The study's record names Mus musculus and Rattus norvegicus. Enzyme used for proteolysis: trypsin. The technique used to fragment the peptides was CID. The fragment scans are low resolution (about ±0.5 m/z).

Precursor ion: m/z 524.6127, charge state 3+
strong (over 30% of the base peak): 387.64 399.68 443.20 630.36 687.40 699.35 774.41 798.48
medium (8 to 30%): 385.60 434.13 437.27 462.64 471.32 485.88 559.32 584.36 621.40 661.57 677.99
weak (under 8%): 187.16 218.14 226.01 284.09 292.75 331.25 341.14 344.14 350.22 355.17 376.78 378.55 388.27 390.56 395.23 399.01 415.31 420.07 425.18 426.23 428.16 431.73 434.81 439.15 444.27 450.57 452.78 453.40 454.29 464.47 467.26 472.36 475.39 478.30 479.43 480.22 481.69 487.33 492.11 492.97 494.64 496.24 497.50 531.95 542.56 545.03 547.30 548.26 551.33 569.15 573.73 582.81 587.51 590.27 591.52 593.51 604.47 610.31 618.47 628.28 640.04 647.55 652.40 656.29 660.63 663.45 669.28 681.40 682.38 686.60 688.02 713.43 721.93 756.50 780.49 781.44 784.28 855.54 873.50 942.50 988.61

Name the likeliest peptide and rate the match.
QDQVLDVSGADILAK
Confidence: 0.99

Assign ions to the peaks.
y7 (687.40), b6 (699.35), y8 (774.41), b8++ (443.20), y8++ (387.64), b7 (798.48), b7++ (399.68), y6 (630.36), y5 (559.32), b9-H2O++ (462.64), b8-H2O++ (434.13), b13++ (677.99), b4 (471.32), b5 (584.36), y9++ (437.27), y10-H2O++ (485.88), b12++ (621.40), y3 (331.25), b9 (942.50), y10 (988.61), y2 (218.14), y9 (873.50), b4 13C (472.36)

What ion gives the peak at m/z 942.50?
The ion observed at m/z 942.50 is b9. It represents the first 9 residues (QDQVLDVSG), charge 1+.